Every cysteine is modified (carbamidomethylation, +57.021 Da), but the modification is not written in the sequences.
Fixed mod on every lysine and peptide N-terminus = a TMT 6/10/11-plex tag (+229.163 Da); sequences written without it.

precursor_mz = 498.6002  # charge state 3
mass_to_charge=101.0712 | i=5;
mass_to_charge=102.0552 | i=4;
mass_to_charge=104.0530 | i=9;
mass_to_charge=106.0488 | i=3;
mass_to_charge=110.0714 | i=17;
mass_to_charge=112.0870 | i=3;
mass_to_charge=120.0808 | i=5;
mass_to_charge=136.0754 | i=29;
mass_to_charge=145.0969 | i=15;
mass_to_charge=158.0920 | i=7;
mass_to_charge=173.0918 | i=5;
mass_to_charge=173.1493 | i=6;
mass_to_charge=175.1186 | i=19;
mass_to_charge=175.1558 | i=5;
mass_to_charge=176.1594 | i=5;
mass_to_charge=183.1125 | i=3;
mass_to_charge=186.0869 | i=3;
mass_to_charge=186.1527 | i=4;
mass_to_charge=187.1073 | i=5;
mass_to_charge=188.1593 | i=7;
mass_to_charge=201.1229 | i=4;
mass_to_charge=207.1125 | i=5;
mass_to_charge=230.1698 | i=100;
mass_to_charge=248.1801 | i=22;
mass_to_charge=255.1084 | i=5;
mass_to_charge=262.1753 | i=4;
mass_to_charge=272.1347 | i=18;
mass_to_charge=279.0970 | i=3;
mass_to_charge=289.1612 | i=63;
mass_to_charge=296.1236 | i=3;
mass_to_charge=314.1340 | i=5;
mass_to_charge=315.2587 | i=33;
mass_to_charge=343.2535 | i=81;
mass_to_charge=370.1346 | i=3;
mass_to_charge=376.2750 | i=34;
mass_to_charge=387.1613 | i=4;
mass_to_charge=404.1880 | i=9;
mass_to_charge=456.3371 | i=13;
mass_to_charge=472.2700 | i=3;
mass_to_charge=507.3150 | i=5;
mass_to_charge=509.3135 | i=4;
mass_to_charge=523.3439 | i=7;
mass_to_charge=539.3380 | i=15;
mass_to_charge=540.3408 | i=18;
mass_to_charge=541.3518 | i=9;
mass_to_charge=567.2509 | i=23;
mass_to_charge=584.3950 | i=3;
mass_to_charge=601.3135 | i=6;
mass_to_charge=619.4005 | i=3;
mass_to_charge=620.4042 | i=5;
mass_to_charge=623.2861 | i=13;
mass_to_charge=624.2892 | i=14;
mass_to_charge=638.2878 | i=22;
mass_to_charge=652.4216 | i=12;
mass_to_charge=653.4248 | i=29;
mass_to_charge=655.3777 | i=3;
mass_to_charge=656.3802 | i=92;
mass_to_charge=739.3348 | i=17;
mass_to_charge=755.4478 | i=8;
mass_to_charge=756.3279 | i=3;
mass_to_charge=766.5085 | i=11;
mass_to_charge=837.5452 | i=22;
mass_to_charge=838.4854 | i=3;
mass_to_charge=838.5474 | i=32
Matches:
  LPTDVTAYDNR (90%)
Modifications: only the fixed ones | Elemental formula: C62[13C]4H105N16[15N]O22 | Theoretical neutral mass: 1492.7725 Da | Error: +4.2 ppm | From protein: NudC domain-containing protein 1 (Nudcd1, Q6PIP5) | Protein positions: 103-113 | Species: Mus musculus | Residues the ladder does not order: P2-T3
Assigned peaks: 230.1698: cleaved tag, 656.3802: b4, 343.2535: b1, 289.1612: y2, 315.2587: a1, 136.0754: immonium Y, 567.2509: y4, 638.2878: y5, 175.1186: y1, 272.1347: y2-NH3, 739.3348: y6, 145.0969: internal TA-CO, 404.1880: y3, 541.3518: b3, 755.4478: b5, 523.3439: b3-H2O, 158.0920: y1-NH3, 173.0918: internal TA, 314.1340: internal PTD, 201.1229: internal VT, 387.1613: y3-NH3, 112.0870: immonium R-NH3, 279.0970: internal YD, 296.1236: internal PTD-H2O, 183.1125: internal VT-H2O, 838.4854: b6-H2O

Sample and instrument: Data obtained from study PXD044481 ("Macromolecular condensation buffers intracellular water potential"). Origin (species): Mus musculus. The proteins underwent trypsin digestion. Fragmentation was carried out by HCD, with Q Exactive as the instrument.